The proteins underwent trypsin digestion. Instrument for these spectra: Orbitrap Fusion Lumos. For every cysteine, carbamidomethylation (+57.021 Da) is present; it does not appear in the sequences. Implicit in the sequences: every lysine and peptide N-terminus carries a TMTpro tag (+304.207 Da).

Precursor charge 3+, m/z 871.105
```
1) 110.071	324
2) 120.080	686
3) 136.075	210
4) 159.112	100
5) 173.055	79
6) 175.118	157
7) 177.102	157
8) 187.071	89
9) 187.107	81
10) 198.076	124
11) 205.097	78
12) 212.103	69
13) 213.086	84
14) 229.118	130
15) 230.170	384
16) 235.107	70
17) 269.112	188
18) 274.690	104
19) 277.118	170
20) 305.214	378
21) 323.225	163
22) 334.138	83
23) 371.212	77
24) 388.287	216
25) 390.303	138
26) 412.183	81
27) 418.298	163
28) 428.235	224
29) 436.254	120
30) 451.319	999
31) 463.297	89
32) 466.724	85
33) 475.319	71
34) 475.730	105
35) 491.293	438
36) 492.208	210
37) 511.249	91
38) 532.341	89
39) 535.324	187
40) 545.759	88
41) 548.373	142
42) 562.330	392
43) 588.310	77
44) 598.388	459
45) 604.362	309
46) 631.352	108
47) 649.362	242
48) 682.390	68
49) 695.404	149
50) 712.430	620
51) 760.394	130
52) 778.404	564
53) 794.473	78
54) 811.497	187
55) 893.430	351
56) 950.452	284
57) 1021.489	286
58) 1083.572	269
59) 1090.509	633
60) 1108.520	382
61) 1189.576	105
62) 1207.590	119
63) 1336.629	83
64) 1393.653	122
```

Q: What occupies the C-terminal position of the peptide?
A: K, that is, lysine.

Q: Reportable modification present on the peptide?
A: Yep: deamidation on N5.

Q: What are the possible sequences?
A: WASEN[Deamidated]GASVEGFEMVNFK (high, 99%)

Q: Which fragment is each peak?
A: y1+ at 451.319, y2+ at 598.388, y3+ at 712.430, y4+ at 811.497, b1+ at 491.293, b2+ at 562.330, b3+ at 649.362, b4+ at 778.404, b5+ at 893.430, b6+ at 950.452, b7+ at 1021.489, b8+ at 1108.520, b9+ at 1207.590, b10+ at 1336.629, b11+ at 1393.653, y3-NH3+ at 695.404, y4-NH3+ at 794.473, b3-H2O+ at 631.352, b4-H2O+ at 760.394, b8-H2O+ at 1090.509, b9-H2O+ at 1189.576, a1+ at 463.297, SV-CO internal at 159.112, N[Deamidated]G internal at 173.055, GF-CO internal at 177.102, EG internal at 187.071, SV internal at 187.107, GF internal at 205.097, VE internal at 229.118, FE internal at 277.118, EGF internal at 334.138, imm. F at 120.080, whole tag at 305.214

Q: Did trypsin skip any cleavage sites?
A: The peptide contains none.

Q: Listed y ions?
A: y1, y2, y3 and y4.